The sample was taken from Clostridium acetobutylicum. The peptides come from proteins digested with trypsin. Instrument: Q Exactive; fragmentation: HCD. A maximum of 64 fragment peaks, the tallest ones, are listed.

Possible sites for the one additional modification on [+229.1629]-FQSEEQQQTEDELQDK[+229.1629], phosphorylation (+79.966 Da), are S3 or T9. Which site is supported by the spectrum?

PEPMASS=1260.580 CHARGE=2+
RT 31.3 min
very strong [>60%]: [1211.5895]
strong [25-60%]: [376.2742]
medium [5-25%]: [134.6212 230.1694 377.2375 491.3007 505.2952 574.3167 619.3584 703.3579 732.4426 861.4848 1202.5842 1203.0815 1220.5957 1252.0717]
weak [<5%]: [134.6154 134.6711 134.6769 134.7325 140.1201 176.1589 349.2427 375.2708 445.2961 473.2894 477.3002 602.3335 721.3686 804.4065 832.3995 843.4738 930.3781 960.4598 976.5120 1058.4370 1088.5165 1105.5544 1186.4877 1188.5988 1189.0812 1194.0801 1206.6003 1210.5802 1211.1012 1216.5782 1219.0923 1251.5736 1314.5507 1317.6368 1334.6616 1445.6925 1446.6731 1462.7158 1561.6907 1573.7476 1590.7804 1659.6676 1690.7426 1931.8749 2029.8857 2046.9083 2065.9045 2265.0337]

[+229.1629]-FQS[+79.9663]EEQQQTEDELQDK[+229.1629], modified at S3. Ion evidence (b5 at 930.3781, y8 at 1206.6003 and y9 at 1334.6616) fits S3, not T9.

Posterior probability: 0.99
Assigned peaks:
y1 +K[+229.1629]: 376.2742
y2 +D: 491.3007
y3 +Q: 619.3584
y4 +L: 732.4426
y5 +E: 861.4848
y6 +D: 976.5120
y7 +E: 1105.5544
y8 +T: 1206.6003
y9 +Q: 1334.6616
y10 +Q: 1462.7158
y11 +Q: 1590.7804
b1 +[+229.1629]-F: 377.2375
b2 +Q: 505.2952
b5 +S[+79.9663]EE: 930.3781
b6 +Q: 1058.4370
b7 +Q: 1186.4877
b8 +Q: 1314.5507
b11 +TED: 1659.6676
y2-H2O: 473.2894
y3-NH3: 602.3335
y5-H2O: 843.4738
y8-H2O: 1188.5988
y10-NH3: 1445.6925
y11-NH3: 1573.7476
b3-H3PO4: 574.3167
b4-H3PO4: 703.3579
b5-H3PO4: 832.3995
b6-H3PO4: 960.4598
b7-H3PO4: 1088.5165
b8-H3PO4: 1216.5782
b10-H3PO4: 1446.6731
b11-H3PO4: 1561.6907
b12-H3PO4: 1690.7426
b14-H3PO4: 1931.8749
b15-H3PO4: 2046.9083
a1: 349.2427
a2: 477.3002
parent-H3PO4++: 1211.5895
parent-H2O++: 1251.5736
parent-NH3++: 1252.0717
cleaved tag: 230.1694